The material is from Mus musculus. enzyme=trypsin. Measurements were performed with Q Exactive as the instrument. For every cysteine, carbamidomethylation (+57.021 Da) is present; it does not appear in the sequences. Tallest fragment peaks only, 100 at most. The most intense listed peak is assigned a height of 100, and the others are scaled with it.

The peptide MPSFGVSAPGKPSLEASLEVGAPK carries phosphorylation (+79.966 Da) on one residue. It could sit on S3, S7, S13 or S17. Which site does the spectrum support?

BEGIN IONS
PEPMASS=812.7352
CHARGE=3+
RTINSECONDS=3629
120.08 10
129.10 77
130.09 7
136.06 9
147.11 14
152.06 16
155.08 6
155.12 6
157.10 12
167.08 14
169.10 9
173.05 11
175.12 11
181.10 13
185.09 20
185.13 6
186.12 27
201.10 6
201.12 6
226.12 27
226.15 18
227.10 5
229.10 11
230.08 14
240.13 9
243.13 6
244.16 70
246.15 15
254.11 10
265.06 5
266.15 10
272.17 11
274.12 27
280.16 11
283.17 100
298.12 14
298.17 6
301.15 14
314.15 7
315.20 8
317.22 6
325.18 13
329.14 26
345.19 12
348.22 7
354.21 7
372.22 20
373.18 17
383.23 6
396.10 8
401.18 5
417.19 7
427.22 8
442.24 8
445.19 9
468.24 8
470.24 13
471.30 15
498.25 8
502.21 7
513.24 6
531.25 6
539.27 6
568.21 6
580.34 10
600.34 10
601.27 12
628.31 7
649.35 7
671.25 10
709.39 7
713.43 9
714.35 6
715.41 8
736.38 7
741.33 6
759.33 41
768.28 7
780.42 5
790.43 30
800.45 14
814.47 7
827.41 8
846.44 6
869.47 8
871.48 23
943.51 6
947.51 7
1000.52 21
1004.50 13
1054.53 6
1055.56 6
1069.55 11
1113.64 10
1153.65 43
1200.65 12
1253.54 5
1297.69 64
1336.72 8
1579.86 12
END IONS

Checked against b3 at 396.10, y18++ at 869.47 and y20++ at 947.51: S3 fits, no fit for S7. Agreement with y16++ at 790.43, y12 at 1200.65 and y13 at 1297.69 is found for S3 but not for S13. S3 accounts for y16++ at 790.43, y9 at 871.48 and y13 at 1297.69, which S17 cannot do. Assigned site S3: MPS(ph)FGVSAPGKPSLEASLEVGAPK.

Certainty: 99%
Peaks accounted for:
120.08 immonium F
129.10 y1-H2O
130.09 y1-NH3
147.11 y1
201.10 a2
226.12 int. APG
226.15 y2-H2O
229.10 b2
244.16 y2
283.17 int. PGK
298.12 b3-H3PO4
298.17 y3-NH3
315.20 y3
325.18 int. VGAP
354.21 y4-H2O
372.22 y4
396.10 b3
427.22 int. PSLE
445.19 b4-H3PO4
471.30 y5
498.25 int. PSLEA
502.21 b5-H3PO4
568.21 int. PS(ph)FGV
580.34 int. PGKPSL
600.34 y6
601.27 b6-H3PO4
649.35 y13++
713.43 y7
768.28 b7-H2O
790.43 y16++
800.45 y8
869.47 y18++
871.48 y9
947.51 y20++
1000.52 y10
1055.56 y22-H3PO4++
1200.65 y12
1297.69 y13
1579.86 y16